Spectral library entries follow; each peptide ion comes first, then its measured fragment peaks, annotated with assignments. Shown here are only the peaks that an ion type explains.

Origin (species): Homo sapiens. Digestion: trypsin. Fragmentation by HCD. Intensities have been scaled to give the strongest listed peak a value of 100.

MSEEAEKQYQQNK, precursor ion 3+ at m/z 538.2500
129.104 / 24 "y1-H2O"
136.077 / 3 "imm. Y"
147.115 / 3 "y1"
191.088 / 21 "a2"
219.083 / 12 "b2"
261.159 / 11 "y2"
330.117 / 4 "b3-H2O"
346.130 / 3 "internal SEE"
372.195 / 5 "y3-NH3"
389.221 / 6 "y3"
468.754 / 5 "y7^2"
524.274 / 3 "y8-H2O^2"
568.796 / 24 "y9^2"
624.311 / 10 "y10-H2O^2"
633.316 / 23 "y10^2"
680.345 / 16 "y5"
688.836 / 13 "y11-H2O^2"
697.838 / 23 "y11^2"
732.847 / 6 "y12-NH3^2"
741.355 / 100 "y12^2"
791.377 / 4 "y6-NH3"
808.404 / 11 "y6"
936.500 / 12 "y7"
1065.555 / 9 "y8"
P(correct): 99%